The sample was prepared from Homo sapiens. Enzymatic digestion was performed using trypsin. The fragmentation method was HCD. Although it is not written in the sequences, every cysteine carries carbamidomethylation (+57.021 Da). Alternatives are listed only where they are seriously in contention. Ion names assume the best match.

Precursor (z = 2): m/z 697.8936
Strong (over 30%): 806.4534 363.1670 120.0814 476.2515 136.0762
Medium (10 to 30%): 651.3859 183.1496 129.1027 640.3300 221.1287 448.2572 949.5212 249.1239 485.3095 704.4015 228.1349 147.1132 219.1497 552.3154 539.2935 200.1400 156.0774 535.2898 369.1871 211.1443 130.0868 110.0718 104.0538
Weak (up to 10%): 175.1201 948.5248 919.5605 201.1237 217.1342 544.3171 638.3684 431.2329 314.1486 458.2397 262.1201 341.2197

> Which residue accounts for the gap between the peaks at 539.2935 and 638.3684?
Observed difference: 99.0749. Matching residue: valine (V). Residue mass: 99.0684.

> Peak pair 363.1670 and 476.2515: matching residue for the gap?
Measured gap 113.0845 versus residue mass 113.0841: a match to leucine or isoleucine (L/I).

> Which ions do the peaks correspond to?
y1 156.0774
y3 369.1871
y5 539.2935
y6 638.3684
y8 806.4534
b2 249.1239
b3 363.1670
b4 476.2515
b4-H2O 458.2397
a2 221.1287
a4 448.2572
internal IP-CO 183.1496
internal NL-CO 200.1400
internal IP 211.1443
internal NL 228.1349
internal FN 262.1201
internal NLI 341.2197
internal PAVGLN 552.3154
imm H 110.0718
imm F 120.0814

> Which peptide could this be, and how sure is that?
TFNLIPAVGLNVH (99%)

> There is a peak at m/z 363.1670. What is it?
The peak at m/z 363.1670 is b3: the first 3 residues (TFN), charge 1+.

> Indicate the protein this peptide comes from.
Large ribosomal subunit protein uL4m (MRPL4, Q9BYD3), residues 239 to 251.

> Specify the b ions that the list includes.
b2, b3 and b4.

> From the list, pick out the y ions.
y1, y3, y5, y6 and y8.